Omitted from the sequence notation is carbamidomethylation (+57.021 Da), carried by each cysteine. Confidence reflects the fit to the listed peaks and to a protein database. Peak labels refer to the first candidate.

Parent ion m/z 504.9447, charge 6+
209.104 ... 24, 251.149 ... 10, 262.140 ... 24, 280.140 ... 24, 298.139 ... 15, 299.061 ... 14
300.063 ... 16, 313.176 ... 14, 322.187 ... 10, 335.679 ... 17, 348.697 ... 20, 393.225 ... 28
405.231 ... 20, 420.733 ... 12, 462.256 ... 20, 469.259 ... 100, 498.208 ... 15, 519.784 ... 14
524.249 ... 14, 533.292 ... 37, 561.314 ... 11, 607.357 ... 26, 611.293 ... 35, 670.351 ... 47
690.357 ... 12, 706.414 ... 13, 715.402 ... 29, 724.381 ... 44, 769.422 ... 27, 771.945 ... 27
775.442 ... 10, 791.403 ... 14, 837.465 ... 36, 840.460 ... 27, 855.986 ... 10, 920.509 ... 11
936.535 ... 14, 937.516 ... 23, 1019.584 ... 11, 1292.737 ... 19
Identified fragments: 469.259 -> y9 2+, 670.351 -> y6, 724.381 -> b6, 533.292 -> y5, 837.465 -> b7, 611.293 -> b5, 715.402 -> b13 2+, 393.225 -> internal-LAAH, 840.460 -> y8, 771.945 -> b14 2+, 769.422 -> y7, 262.140 -> y2, 280.140 -> internal-AAH, 209.104 -> internal-AH, 937.516 -> y9, 462.256 -> y4, 1292.737 -> b12, 335.679 -> y6 2+, 298.139 -> internal-PAE, 519.784 -> y10 2+, 313.176 -> y9 3+, 936.535 -> b8, 420.733 -> y8 2+, 920.509 -> b17 2+, 251.149 -> internal-HL, 322.187 -> internal-AHL, 855.986 -> b16 2+
Leading candidate: LLSHCLLVTLAAHLPAEFTPAVHASLDK 99%
Mods: only the fixed ones
Theoretical neutral mass: 3023.6266 Da
Precursor mass error: -0.7 ppm
Bond coverage: 17 of 27
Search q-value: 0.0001
Protein's organism: Homo sapiens

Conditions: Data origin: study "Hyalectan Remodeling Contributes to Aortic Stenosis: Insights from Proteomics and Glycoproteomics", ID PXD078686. In terms of species, the sample is from Homo sapiens. Sample details: material: aortic valve leaflet; extract: 4 M guanidine hydrochloride extract (core matrisome), deglycosylated. Proteins were subjected to digestion with trypsin. The mass spectrometer used was Q Exactive HF, with HCD as the fragmentation method.